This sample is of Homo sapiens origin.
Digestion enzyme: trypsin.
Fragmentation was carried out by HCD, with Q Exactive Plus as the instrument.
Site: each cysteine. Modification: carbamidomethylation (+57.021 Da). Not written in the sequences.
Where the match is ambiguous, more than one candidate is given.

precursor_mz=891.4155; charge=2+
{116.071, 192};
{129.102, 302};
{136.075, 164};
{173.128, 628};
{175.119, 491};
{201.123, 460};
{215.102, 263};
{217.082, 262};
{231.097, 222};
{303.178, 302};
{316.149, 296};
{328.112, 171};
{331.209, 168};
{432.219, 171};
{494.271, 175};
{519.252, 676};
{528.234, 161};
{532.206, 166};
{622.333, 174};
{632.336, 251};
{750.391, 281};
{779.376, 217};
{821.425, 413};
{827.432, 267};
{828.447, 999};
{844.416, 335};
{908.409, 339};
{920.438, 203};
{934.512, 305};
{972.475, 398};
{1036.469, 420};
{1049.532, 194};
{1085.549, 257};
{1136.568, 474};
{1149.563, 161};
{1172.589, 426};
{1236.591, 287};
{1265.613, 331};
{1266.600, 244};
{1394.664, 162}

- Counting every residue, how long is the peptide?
  Residue count: 15.

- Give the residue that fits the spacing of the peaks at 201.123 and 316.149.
  A difference of 115.026 is observed; it matches aspartate (D), residue mass 115.027.

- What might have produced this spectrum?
  SLDTESLQEM[+15.9949]ISEQR (prob. 99%)

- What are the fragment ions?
  175.119 [y_1] | 303.178 [y_2] | 432.219 [y_3] | 519.252 [y_4] | 632.336 [y_5] | 779.376 [y_6] | 908.409 [y_7] | 1036.469 [y_8] | 1149.563 [y_9] | 1236.591 [y_10] | 201.123 [b_2] | 316.149 [b_3] | 844.416 [y_7-CH4SO] | 972.475 [y_8-CH4SO] | 1172.589 [y_10-CH4SO] | 528.234 [b_5-H2O] | 173.128 [a_2]

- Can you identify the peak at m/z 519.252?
  The ion y_4 accounts for m/z 519.252: the last 4 residues (SEQR), charge 1+.

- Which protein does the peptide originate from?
  E3 ubiquitin-protein ligase LRSAM1 (LRSAM1, Q6UWE0), residues 494 to 508.